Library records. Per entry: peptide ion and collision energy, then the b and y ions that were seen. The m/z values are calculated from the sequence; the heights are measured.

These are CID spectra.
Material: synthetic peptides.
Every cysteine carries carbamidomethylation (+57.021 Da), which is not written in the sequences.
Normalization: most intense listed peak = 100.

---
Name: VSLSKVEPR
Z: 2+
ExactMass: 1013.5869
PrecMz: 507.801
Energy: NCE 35
mzs: [175.119, 187.108, 258.163, 272.172, 300.192, 314.692, 358.208, 372.219, 387.224, 401.214, 414.751, 458.267, 500.283, 515.319, 614.387, 628.378, 715.410, 743.430, 828.494, 840.483, 915.526]
intensities: [10, 4, 1, 100, 1, 3, 15, 1, 9, 11, 36, 23, 36, 5, 8, 14, 30, 84, 11, 3, 2]
assignment: ["y1", "b2", "b5++", "y2", "b3", "y5++", "y6++", "b7++", "b4", "y3", "y7++", "y8++", "y4", "b5", "b6", "y5", "y6", "b7", "y7", "b8", "y8"]

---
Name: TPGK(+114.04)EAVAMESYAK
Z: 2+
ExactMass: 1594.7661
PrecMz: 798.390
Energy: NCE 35
mzs: [381.213, 400.186, 434.730, 449.721, 468.245, 485.239, 498.267, 500.250, 564.771, 597.288, 608.287, 627.310, 670.829, 698.347, 699.340, 725.338, 728.328, 747.867, 799.365, 868.452, 898.434, 969.471, 999.493, 1098.514, 1128.535, 1215.567, 1340.651, 1378.631, 1397.673, 1449.668]
intensities: [7, 1, 1, 2, 26, 1, 18, 7, 4, 23, 1, 15, 17, 12, 100, 2, 32, 66, 2, 12, 38, 54, 8, 77, 10, 4, 5, 5, 14, 7]
assignment: ["y3", "y7++", "b8++", "y8++", "y4", "y9++", "b4", "b9++", "b10++", "y5", "b11++", "b5", "y11++", "b6", "y12++", "b13++", "y6", "y13++", "y7", "b8", "y8", "y9", "b9", "y10", "b10", "b11", "y11", "b12", "y12", "b13"]

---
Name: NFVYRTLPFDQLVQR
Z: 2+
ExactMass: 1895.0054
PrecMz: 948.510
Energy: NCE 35
mzs: [361.187, 515.330, 608.838, 627.319, 643.389, 680.352, 686.888, 691.349, 747.891, 758.416, 768.420, 781.399, 817.954, 894.483, 905.484, 1002.537, 1115.621, 1138.604, 1216.668, 1253.631, 1381.690, 1494.774, 1593.842, 1721.901]
intensities: [3, 1, 1, 3, 90, 5, 1, 2, 2, 3, 2, 3, 2, 14, 2, 26, 8, 3, 13, 100, 3, 3, 4, 5]
assignment: ["b3", "y4", "y10++", "b10++", "y5", "b5", "y11++", "b11++", "b12++", "y6", "y12++", "b6", "y13++", "b7", "y7", "y8", "y9", "b9", "y10", "b10", "b11", "b12", "b13", "b14"]

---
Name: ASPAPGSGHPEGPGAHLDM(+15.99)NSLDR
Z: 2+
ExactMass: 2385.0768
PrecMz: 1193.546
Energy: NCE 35
mzs: [403.230, 490.262, 568.273, 571.765, 604.305, 625.294, 704.324, 751.340, 762.353, 812.873, 859.406, 866.367, 881.402, 909.913, 953.429, 979.451, 988.448, 992.434, 1030.466, 1045.470, 1048.976, 1065.985, 1106.490, 1114.511, 1116.510, 1158.027, 1199.544, 1244.569, 1270.581, 1341.622, 1398.643, 1407.640, 1520.724, 1527.686, 1624.738, 1635.751, 1761.797, 1818.819, 1896.829, 1962.872]
intensities: [4, 2, 2, 5, 11, 4, 2, 61, 67, 6, 5, 14, 4, 5, 8, 16, 55, 12, 65, 20, 6, 2, 9, 69, 31, 34, 1, 4, 16, 18, 49, 14, 11, 4, 100, 62, 4, 2, 2, 2]
assignment: ["y3", "y4", "b7", "b13++", "y5", "b8", "b16++", "y6", "b9", "y15++", "b10", "y7", "y16++", "y17++", "y18++", "y8", "b11", "b21++", "y20++", "b12", "b22++", "y21++", "b23++", "y22++", "y9", "y23++", "b14", "y11", "b15", "y12", "y13", "b16", "b17", "y14", "y15", "b18", "y16", "y17", "b20", "y19"]

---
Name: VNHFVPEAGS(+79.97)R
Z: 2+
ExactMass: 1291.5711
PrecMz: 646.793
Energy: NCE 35
mzs: [351.178, 470.176, 498.246, 540.237, 597.314, 599.219, 696.271, 795.340, 894.447, 942.408]
intensities: [3, 2, 4, 7, 100, 3, 12, 2, 1, 2]
assignment: ["b3", "y4", "b4", "y9++", "b5", "y5", "y6", "y7", "b8", "y8"]

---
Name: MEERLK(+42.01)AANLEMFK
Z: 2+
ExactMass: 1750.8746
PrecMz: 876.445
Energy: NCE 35
mzs: [294.181, 390.133, 425.222, 450.734, 486.253, 543.274, 546.234, 554.264, 599.816, 659.318, 664.337, 667.348, 681.882, 729.858, 746.403, 781.391, 803.392, 810.924, 829.424, 852.428, 900.461, 923.466, 971.498, 1085.541, 1093.571, 1198.625, 1206.655, 1327.667, 1458.708, 1605.776]
intensities: [7, 1, 16, 1, 3, 5, 4, 8, 14, 3, 16, 7, 9, 4, 100, 8, 3, 4, 19, 6, 11, 11, 14, 14, 4, 19, 5, 50, 38, 21]
assignment: ["y2", "b3", "y3", "b7++", "b8++", "b9++", "b4", "y4", "b10++", "b5", "b11++", "y5", "y11++", "b12++", "y12++", "y6", "b13++", "y13++", "b6", "y7", "b7", "y8", "b8", "b9", "y9", "b10", "y10", "b11", "b12", "b13"]

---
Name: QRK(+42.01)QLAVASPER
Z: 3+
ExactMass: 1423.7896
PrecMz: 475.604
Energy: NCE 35
mzs: [143.087, 175.119, 201.111, 228.140, 244.627, 280.145, 285.167, 292.169, 304.162, 329.680, 348.711, 365.198, 384.230, 401.214, 421.740, 433.764, 455.272, 469.283, 488.246, 512.799, 559.283, 561.325, 570.822, 583.331, 625.846, 648.873, 658.352, 696.415, 729.389, 767.452, 842.473, 866.521]
intensities: [1, 2, 2, 3, 3, 1, 1, 3, 1, 8, 18, 3, 55, 17, 1, 79, 16, 100, 41, 14, 64, 3, 2, 5, 2, 2, 41, 4, 12, 10, 1, 1]
assignment: ["b2++", "y1", "y3++", "b3++", "y4++", "y5++", "b2", "b4++", "y2", "y6++", "b5++", "y7++", "b6++", "y3", "y8++", "b7++", "b3", "b8++", "y4", "b9++", "y5", "b10++", "y10++", "b4", "b11++", "y11++", "y6", "b5", "y7", "b6", "y8", "b7"]